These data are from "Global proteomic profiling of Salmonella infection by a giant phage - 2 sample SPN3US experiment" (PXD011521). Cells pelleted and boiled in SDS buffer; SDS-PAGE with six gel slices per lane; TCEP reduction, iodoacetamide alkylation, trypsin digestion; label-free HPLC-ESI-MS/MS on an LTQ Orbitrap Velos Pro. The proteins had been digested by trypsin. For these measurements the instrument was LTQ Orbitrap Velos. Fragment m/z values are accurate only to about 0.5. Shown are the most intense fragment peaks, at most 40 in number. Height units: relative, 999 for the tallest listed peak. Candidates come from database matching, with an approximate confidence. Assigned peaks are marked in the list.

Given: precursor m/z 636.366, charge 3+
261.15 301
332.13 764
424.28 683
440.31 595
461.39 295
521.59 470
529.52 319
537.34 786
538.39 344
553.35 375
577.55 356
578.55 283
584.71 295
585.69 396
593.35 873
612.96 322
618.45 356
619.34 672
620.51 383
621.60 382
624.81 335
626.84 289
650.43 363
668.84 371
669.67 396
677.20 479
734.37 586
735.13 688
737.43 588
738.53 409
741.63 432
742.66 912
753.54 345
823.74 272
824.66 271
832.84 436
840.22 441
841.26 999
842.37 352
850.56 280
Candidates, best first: unknown